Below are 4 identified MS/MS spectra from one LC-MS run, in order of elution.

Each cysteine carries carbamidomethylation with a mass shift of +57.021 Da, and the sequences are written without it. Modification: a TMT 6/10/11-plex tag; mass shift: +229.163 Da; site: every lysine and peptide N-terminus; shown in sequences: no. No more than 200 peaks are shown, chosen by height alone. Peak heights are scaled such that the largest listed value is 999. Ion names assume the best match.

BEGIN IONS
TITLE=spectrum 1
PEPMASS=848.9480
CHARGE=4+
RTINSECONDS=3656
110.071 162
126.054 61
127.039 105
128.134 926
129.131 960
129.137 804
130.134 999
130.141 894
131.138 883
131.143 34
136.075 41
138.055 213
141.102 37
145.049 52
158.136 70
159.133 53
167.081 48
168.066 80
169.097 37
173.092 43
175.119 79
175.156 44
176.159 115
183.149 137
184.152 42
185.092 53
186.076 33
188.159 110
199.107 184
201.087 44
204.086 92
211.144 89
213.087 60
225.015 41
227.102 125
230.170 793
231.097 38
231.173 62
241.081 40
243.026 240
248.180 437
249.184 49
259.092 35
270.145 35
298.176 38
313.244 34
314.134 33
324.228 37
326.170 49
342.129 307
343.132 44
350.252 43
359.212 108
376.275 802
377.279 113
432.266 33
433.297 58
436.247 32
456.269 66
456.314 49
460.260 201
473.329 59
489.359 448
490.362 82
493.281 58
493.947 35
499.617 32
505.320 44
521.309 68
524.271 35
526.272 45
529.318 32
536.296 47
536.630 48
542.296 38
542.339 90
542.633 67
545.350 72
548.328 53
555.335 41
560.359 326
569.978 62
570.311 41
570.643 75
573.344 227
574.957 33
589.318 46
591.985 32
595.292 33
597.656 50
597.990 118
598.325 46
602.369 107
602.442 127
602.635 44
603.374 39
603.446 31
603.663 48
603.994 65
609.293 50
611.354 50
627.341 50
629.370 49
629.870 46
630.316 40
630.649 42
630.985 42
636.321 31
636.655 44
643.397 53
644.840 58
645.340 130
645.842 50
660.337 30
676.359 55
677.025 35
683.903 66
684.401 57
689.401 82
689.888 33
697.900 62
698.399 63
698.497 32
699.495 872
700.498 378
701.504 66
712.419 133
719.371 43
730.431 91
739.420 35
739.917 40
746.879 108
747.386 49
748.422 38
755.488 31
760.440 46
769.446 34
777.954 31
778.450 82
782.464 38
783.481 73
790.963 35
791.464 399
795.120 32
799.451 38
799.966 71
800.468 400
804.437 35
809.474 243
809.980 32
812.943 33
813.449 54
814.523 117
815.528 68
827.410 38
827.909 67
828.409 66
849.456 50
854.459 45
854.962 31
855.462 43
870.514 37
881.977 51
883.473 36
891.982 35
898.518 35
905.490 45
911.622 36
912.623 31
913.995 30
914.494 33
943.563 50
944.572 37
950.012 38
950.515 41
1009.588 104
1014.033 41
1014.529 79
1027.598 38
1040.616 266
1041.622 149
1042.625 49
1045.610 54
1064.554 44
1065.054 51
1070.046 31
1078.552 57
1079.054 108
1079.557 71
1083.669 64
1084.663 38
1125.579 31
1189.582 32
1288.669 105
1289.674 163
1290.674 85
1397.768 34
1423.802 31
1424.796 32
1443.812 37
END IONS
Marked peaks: 376.275: y1 +K; 489.359: y2 +L; 602.442: y3 +L; 699.495: y4 +P; 350.252: y4(2+); 814.523: y5 +D; 943.563: y6 +E; 1040.616: y7 +P; 1397.768: y10 +EEV; 1009.588: b4; 746.879: b9(2+); 574.957: b11(3+) +TE; 911.622: b4-H3PO4; 456.314: b4-H3PO4(2+); 1083.669: b6-H3PO4; 542.339: b6-H3PO4(2+); 629.370: b8-H3PO4(2+); 697.900: b9-H3PO4(2+); 748.422: b10-H3PO4(2+); 812.943: b11-H3PO4(2+); 913.995: b13-H3PO4(2+); 1014.033: b15-H3PO4(2+); 1078.552: b16-H3PO4(2+); 324.228: int(PLL); 326.170: int(EVP); 342.129: int(PED); 110.071: imm. H; 230.170: cleaved tag; 128.134: reporter; 129.131: reporter; 129.137: reporter; 130.134: reporter; 130.141: reporter; 131.138: reporter; 131.143: reporter; 231.173: cleaved tag iso1; 343.132: int(PED) iso1; 377.279: y1 iso1; 490.362: y2 iso1; 603.446: y3 iso1; 629.870: b8-H3PO4(2+) iso1; 698.399: b9-H3PO4(2+) iso1; 700.498: y4 iso1; 701.504: y4 iso2; 747.386: b9(2+) iso1; 813.449: b11-H3PO4(2+) iso1; 815.528: y5 iso1; 912.623: b4-H3PO4 iso1; 914.494: b13-H3PO4(2+) iso1; 944.572: y6 iso1; 1014.529: b15-H3PO4(2+) iso1; 1041.622: y7 iso1; 1042.625: y7 iso2; 1079.054: b16-H3PO4(2+) iso1; 1079.557: b16-H3PO4(2+) iso2; 1084.663: b6-H3PO4 iso1
Best candidate: RKVS[Phospho]GDSSHTETTAEEVPEDPLLK [secure, 98%]
Share of listed intensity explained: 54%; Species: Homo sapiens

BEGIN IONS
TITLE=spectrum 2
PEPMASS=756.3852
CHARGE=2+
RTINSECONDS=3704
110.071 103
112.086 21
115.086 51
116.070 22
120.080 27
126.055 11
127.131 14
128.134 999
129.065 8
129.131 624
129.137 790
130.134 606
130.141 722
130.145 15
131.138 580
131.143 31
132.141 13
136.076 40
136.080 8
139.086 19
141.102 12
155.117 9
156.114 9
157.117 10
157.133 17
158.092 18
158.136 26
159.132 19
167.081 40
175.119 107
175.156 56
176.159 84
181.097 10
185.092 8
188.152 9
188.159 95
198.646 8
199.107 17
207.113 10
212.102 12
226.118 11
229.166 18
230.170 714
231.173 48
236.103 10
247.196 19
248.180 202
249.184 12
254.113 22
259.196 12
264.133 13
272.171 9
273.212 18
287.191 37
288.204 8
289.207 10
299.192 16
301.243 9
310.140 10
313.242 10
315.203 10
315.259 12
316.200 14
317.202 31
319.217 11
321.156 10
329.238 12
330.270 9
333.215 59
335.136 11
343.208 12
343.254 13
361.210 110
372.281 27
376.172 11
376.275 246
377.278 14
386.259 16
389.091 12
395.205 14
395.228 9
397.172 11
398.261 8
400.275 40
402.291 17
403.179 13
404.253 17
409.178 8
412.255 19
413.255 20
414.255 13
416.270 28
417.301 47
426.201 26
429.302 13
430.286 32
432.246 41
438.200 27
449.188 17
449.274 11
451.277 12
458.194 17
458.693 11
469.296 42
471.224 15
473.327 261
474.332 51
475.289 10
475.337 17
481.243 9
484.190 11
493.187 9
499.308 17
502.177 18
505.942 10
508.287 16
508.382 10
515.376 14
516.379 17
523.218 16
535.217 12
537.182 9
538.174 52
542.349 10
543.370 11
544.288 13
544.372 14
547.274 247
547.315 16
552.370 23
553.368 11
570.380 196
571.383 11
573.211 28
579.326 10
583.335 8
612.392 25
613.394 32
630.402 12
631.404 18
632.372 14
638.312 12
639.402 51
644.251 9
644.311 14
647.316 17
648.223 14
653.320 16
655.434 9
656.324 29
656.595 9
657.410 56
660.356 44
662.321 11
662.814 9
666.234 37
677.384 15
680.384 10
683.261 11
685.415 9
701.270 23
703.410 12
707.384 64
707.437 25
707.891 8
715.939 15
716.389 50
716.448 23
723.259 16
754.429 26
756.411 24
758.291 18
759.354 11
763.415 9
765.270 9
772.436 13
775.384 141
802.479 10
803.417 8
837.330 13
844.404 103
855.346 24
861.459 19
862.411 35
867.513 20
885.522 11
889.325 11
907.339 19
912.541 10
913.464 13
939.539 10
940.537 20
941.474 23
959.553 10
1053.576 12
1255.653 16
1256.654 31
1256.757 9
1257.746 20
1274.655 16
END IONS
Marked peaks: 376.275: y1 +K; 473.327: y2 +P; 570.380: y3 +P; 361.210: b1 +M; 432.246: b2 +A; 547.274: b3 +D; 660.356: b4 +L; 775.384: b5 +D; 552.370: y3-H2O; 639.402: y4-H3PO4; 754.429: y5-H3PO4; 867.513: y6-H3PO4; 1053.576: y8-H3PO4; 844.404: b6-H3PO4; 333.215: a1; 404.253: a2; 230.170: cleaved tag; 127.131: reporter; 128.134: reporter; 129.131: reporter; 129.137: reporter; 130.134: reporter; 130.141: reporter; 130.145: reporter; 131.138: reporter; 131.143: reporter; 132.141: reporter iso1; 231.173: cleaved tag iso1; 377.278: y1 iso1; 474.332: y2 iso1; 475.337: y2 iso2; 571.383: y3 iso1
Best candidate: MADLDS[Phospho]PPK [secure, 99%]
Share of listed intensity explained: 67%; Species: Homo sapiens

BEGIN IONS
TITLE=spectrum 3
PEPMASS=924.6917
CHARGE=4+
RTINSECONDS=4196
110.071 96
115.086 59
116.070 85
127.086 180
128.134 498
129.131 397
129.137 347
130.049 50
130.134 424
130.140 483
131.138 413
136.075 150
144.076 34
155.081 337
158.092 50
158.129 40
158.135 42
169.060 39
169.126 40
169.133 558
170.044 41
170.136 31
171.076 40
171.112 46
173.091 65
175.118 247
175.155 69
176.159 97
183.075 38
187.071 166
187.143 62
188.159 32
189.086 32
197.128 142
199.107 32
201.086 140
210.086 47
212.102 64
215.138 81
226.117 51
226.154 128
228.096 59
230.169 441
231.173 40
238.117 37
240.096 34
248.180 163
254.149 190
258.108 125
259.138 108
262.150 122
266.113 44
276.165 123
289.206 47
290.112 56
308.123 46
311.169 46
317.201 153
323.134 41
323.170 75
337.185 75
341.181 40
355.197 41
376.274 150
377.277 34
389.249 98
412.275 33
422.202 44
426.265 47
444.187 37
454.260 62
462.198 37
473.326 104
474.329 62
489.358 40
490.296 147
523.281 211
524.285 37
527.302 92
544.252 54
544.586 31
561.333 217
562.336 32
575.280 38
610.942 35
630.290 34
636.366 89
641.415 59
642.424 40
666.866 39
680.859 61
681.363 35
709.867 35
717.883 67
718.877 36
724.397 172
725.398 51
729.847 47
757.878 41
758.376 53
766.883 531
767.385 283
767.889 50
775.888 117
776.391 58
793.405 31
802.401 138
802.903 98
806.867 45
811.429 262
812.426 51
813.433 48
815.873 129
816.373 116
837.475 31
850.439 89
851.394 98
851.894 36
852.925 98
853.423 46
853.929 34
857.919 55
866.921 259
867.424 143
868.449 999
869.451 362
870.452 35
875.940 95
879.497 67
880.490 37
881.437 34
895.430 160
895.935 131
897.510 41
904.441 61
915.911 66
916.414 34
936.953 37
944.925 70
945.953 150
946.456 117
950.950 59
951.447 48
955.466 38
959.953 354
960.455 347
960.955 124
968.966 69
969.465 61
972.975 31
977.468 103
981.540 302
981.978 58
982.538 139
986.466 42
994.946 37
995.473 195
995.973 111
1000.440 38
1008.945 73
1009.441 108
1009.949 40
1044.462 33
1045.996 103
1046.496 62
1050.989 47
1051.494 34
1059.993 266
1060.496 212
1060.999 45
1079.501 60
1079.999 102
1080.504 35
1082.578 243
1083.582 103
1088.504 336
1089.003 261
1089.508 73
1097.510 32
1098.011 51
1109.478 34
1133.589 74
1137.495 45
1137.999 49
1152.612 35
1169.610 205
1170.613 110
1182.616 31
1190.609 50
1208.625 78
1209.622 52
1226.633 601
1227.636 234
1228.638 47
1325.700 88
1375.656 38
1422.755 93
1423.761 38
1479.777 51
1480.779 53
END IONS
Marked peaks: 175.118: y1 +R; 276.165: y2 +T; 389.249: y3 +L; 490.296: y4 +T; 561.333: y5 +A; 724.397: y6 +Y; 811.429: y7 +S; 868.449: y8 +G; 981.540: y9 +L; 1082.578: y10 +T; 1169.610: y11 +S; 1226.633: y12 +G; 1325.700: y13 +V; 1422.755: y14 +P; 1479.777: y15 +G; 317.201: b1 +S; 454.260: b2 +H; 977.468: b6; 729.847: b11(2+); 815.873: b13(2+) +GD; 544.252: b13(3+); 851.394: b14(2+) +A; 915.911: b15(2+) +E; 610.942: b15(3+); 1008.945: b17(2+) +GE; 1044.462: b18(2+) +A; 1137.495: b20(2+) +EG; 158.092: y1-NH3; 259.138: y2-NH3; 850.439: y8-H2O; 1208.625: y12-H2O; 523.281: b3-H3PO4; 636.366: b4-H3PO4; 879.497: b6-H3PO4; 680.859: b11-H3PO4(2+); 766.883: b13-H3PO4(2+); 806.867: b13-H2O(2+); 802.401: b14-H3PO4(2+); 866.921: b15-H3PO4(2+); 895.430: b16-H3PO4(2+); 959.953: b17-H3PO4(2+); 1000.440: b17-NH3(2+); 995.473: b18-H3PO4(2+); 1059.993: b19-H3PO4(2+); 1088.504: b20-H3PO4(2+); 289.206: a1; 426.265: a2; 127.086: int(PG-CO); 155.081: int(PG); 169.060: int(EG-H2O); 169.133: int(PV-CO); 171.076: int(ST-H2O); 171.112: int(LG); 173.091: int(AT); 183.075: int(AE-H2O); 187.071: int(EG); 187.143: int(TL-CO); 189.086: int(ST); 197.128: int(PV); 199.107: int(PT); 201.086: int(AE); 215.138: int(TL); 240.096: int(AEG-H2O); 254.149: int(GPV); 258.108: int(AEG); 290.112: int(GSY-H2O); 308.123: int(GSY); 311.169: int(GPVG); 341.181: int(PVGS); 110.071: imm. H; 136.075: imm. Y; 230.169: cleaved tag; 128.134: reporter; 129.131: reporter; 129.137: reporter; 130.134: reporter; 130.140: reporter; 131.138: reporter; 170.136: int(PV-CO) iso1; 231.173: cleaved tag iso1; 524.285: b3-H3PO4 iso1; 544.586: b13(3+) iso1; 562.336: y5 iso1; 681.363: b11-H3PO4(2+) iso1; 725.398: y6 iso1; 767.385: b13-H3PO4(2+) iso1; 767.889: b13-H3PO4(2+) iso2; 802.903: b14-H3PO4(2+) iso1; 812.426: y7 iso1; 813.433: y7 iso2; 816.373: b13(2+) iso1; 851.894: b14(2+) iso1; 867.424: b15-H3PO4(2+) iso1; 869.451: y8 iso1; 870.452: y8 iso2; 895.935: b16-H3PO4(2+) iso1; 916.414: b15(2+) iso1; 960.455: b17-H3PO4(2+) iso1; 960.955: b17-H3PO4(2+) iso2; 982.538: y9 iso1; 995.973: b18-H3PO4(2+) iso1; 1009.441: b17(2+) iso1; 1009.949: b17(2+) iso2; 1060.496: b19-H3PO4(2+) iso1; 1060.999: b19-H3PO4(2+) iso2; 1083.582: y10 iso1; 1089.003: b20-H3PO4(2+) iso1; 1089.508: b20-H3PO4(2+) iso2; 1137.999: b20(2+) iso1; 1170.613: y11 iso1; 1209.622: y12-H2O iso1; 1227.636: y12 iso1; 1228.638: y12 iso2; 1423.761: y14 iso1; 1480.779: y15 iso1
Best candidate: SHS[Phospho]LSRPGPTEGDAEGEAEGPVGSTLGSYATLTR [probable, 85%]; else SHSLS[Phospho]RPGPTEGDAEGEAEGPVGSTLGSYATLTR [outside chance, 10%]
Same sequence; the site is what is uncertain.
Share of listed intensity explained: 78%; Species: Homo sapiens

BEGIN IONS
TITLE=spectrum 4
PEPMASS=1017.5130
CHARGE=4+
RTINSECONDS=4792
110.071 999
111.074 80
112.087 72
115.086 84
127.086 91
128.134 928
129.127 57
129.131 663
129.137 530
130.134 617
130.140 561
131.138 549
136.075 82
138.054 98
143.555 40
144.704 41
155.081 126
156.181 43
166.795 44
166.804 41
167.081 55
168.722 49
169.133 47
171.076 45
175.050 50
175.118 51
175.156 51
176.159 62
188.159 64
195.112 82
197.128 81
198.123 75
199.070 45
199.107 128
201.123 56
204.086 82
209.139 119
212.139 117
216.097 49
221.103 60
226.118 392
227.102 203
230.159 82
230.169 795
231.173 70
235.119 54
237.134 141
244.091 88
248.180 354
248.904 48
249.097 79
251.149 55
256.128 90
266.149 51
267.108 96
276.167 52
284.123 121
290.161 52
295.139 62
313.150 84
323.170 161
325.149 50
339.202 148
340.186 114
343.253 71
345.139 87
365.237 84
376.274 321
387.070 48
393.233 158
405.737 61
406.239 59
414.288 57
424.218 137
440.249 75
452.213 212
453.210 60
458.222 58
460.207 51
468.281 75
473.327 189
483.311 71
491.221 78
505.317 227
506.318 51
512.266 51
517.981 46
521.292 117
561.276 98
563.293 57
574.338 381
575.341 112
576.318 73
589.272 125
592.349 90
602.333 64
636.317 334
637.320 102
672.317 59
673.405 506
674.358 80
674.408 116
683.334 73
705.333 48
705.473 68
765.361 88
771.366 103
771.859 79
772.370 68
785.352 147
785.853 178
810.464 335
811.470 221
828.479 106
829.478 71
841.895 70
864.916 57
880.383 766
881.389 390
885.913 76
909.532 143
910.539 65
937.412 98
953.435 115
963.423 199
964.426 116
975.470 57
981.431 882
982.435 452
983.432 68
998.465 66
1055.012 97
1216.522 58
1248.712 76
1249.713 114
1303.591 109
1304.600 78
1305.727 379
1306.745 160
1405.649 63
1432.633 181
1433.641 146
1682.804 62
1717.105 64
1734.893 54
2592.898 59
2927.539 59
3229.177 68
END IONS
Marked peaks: 376.274: y1 +K; 505.317: y2 +E; 672.317: y3 +S[Phospho]; 393.233: b1 +Y; 521.292: b2 +Q; 636.317: b3 +D; 765.361: b4 +E; 880.383: b5 +D; 981.431: b6 +T; 1303.591: b9 +PPQ; 1432.633: b10 +E; 785.352: b11(2+) +H; 1682.804: b12 +I; 841.895: b12(2+); 574.338: y3-H3PO4; 673.405: y4-H3PO4; 810.464: y5-H3PO4; 405.737: y5-H3PO4(2+); 909.532: y6-H3PO4; 1248.712: y9-H3PO4; 1305.727: y10-H3PO4; 963.423: b6-H2O; 365.237: a1; 953.435: a6; 127.086: int(GP-CO); 155.081: int(GP); 195.112: int(PP); 198.123: int(PQ-CO); 199.107: int(TP); 201.123: int(IS); 209.139: int(VH-CO); 216.097: int(TN); 226.118: int(PQ); 227.102: int(PE); 237.134: int(VH); 244.091: int(QD); 249.097: int(EH-H2O); 251.149: int(HI); 267.108: int(EH); 284.123: int(GPE); 295.139: int(SPQ-H2O); 313.150: int(SPQ); 323.170: int(PPQ); 339.202: int(PQI); 340.186: int(PEL); 345.139: int(TNE); 424.218: int(TPPQ); 440.249: int(PQIT); 452.213: int(PPQE); 458.222: int(ITNE); 589.272: int(PPQEH); 683.334: int(PQITNE); 110.071: imm. H; 136.075: imm. Y; 230.169: cleaved tag; 128.134: reporter; 129.127: reporter; 129.131: reporter; 129.137: reporter; 130.134: reporter; 130.140: reporter; 131.138: reporter; 111.074: imm. H iso1; 231.173: cleaved tag iso1; 406.239: y5-H3PO4(2+) iso1; 506.318: y2 iso1; 575.341: y3-H3PO4 iso1; 637.320: b3 iso1; 674.408: y4-H3PO4 iso1; 785.853: b11(2+) iso1; 811.470: y5-H3PO4 iso1; 881.389: b5 iso1; 910.539: y6-H3PO4 iso1; 964.426: b6-H2O iso1; 982.435: b6 iso1; 983.432: b6 iso2; 1249.713: y9-H3PO4 iso1; 1304.600: b9 iso1; 1433.641: b10 iso1
Best candidate: YQDEDTPPQEHISPQITNEVIGPELVHVS[Phospho]EK [probable, 90%]
Share of listed intensity explained: 78%; Species: Homo sapiens

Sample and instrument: The material is from Homo sapiens. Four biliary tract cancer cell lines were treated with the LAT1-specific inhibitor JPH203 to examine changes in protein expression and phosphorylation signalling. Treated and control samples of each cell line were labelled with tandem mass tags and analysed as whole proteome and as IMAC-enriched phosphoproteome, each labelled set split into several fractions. The digestion used trypsin. Measurements were performed with Q Exactive as the instrument.